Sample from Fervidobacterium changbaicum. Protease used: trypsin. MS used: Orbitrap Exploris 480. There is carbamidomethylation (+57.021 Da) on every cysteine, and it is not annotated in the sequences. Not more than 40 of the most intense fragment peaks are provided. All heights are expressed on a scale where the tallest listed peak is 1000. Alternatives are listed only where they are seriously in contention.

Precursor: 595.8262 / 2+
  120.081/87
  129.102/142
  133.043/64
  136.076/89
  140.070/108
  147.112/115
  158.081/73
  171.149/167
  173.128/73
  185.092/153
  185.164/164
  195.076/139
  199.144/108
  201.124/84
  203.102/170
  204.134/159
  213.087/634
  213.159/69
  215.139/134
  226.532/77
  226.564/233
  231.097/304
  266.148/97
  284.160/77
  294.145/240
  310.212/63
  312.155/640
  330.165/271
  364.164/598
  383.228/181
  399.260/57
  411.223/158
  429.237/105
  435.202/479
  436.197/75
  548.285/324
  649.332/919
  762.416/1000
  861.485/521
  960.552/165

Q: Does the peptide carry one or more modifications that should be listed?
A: Modifications to report: none.

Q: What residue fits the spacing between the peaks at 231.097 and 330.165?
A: Gap of 99.068 observed, consistent with residue mass 99.068 for valine (V).

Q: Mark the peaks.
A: y1+ = 147.11, y2+ = 204.13, y3+ = 364.16, y4+ = 435.20, y5+ = 548.29, y6+ = 649.33, y7+ = 762.42, y8+ = 861.49, y9+ = 960.55, b2+ = 231.10, b3+ = 330.17, b4+ = 429.24, y1-H2O+ = 129.10, b2-H2O+ = 213.09, b3-H2O+ = 312.16, b4-H2O+ = 411.22, a2+ = 203.10, VV-CO internal = 171.15, TV-CO internal = 173.13, VI-CO internal = 185.16, VV internal = 199.14, TV internal = 201.12, VI internal = 213.16, IT internal = 215.14, ITLA internal = 399.26, immonium C(cam) = 133.04

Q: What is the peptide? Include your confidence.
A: ETVVITLACGK
P(correct): 99%
Competing matches: nothing close

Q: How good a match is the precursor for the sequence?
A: With a calculated m/z of 595.8261, the error comes to +0.2 ppm.

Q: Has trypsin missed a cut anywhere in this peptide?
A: No site was missed.

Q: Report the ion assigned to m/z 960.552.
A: The m/z 960.552 peak is y9+, meaning the last 9 residues (VVITLACGK), charge 1+.

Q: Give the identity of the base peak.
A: The identity of the m/z 762.416 peak is y7+: the last 7 residues (ITLACGK), charge 1+.